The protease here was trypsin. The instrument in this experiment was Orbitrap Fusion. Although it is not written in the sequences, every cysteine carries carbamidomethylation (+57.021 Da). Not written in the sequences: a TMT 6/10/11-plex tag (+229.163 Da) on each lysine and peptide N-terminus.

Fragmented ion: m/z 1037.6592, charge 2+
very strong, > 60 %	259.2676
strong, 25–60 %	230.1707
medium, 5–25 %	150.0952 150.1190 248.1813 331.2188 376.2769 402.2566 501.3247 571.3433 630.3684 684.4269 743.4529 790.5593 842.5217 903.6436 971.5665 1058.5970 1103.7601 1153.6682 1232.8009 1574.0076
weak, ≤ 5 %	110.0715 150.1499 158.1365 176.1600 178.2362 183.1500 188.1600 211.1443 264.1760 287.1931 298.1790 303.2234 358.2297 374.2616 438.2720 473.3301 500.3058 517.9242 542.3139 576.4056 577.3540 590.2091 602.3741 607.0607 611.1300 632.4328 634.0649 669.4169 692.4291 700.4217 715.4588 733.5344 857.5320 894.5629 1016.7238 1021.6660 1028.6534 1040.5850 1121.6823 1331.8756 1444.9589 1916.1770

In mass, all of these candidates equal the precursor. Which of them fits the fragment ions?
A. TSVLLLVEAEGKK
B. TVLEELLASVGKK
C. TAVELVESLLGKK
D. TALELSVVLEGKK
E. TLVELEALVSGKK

Option C: TAVELVESLLGKK.

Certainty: very strong, 99%
Fragment assignments:
- 230.1707: intact tag
- 303.2234: a1
- 331.2188: b1
- 374.2616: a2
- 376.2769: y1
- 402.2566: b2
- 473.3301: a3
- 501.3247: b3
- 602.3741: a4
- 630.3684: b4
- 715.4588: a5
- 733.5344: y2
- 743.4529: b5
- 790.5593: y3
- 842.5217: b6
- 903.6436: y4
- 971.5665: b7
- 1016.7238: y5
- 1028.6534: precursor-H2O++
- 1040.5850: b8-H2O
- 1058.5970: b8
- 1103.7601: y6
- 1153.6682: b9-H2O
- 1232.8009: y7
- 1331.8756: y8
- 1444.9589: y9
- 1574.0076: y10